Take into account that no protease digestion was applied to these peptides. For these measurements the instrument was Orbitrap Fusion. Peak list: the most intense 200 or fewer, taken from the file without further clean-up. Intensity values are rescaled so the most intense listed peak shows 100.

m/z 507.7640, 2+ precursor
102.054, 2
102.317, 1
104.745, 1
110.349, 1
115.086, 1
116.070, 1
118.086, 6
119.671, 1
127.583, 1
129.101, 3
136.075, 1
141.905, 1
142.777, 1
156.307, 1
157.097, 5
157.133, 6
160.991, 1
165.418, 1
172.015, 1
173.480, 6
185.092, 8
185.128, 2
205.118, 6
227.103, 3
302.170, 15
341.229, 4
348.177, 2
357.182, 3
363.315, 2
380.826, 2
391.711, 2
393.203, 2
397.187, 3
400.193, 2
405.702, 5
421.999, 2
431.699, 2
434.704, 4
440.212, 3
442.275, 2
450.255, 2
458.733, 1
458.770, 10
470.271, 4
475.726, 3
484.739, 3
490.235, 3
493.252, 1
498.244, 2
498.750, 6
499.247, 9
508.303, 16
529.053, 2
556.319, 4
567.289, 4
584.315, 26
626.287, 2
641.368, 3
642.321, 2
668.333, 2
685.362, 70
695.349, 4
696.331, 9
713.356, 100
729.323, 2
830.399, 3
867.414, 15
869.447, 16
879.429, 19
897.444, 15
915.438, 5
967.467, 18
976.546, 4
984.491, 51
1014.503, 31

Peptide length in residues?
It has 9 residues.

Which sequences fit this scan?
ALRENEPSV, confident

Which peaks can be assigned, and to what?
| m/z | ion |
|---|---|
| 118.086 | y(1) |
| 205.118 | y(2) |
| 302.170 | y(3) |
| 830.399 | y(7) |
| 185.128 | b(2) |
| 341.229 | b(3) |
| 470.271 | b(4) |
| 584.315 | b(5) |
| 713.356 | b(6) |
| 357.182 | b(6)²⁺ |
| 897.444 | b(8) |
| 567.289 | b(5)-NH3 |
| 695.349 | b(6)-H2O |
| 696.331 | b(6)-NH3 |
| 348.177 | b(6)-H2O²⁺ |
| 879.429 | b(8)-H2O |
| 157.133 | a(2) |
| 442.275 | a(4) |
| 556.319 | a(5) |
| 685.362 | a(6) |
| 869.447 | a(8) |
| 499.247 | precursor-NH3²⁺ |
| 157.097 | internal PS-CO |
| 185.092 | internal PS |
| 227.103 | internal EP |
| 400.193 | internal REN |
| 102.054 | imm(E) |

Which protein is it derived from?
Cadherin-23 (CDH23, Q9H251), residues 569 to 577.

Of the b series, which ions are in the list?
b2, b3, b4, b5, b6 and b8.

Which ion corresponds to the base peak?
For m/z 713.356, the assignment is b(6): the first 6 residues (ALRENE), charge 1+.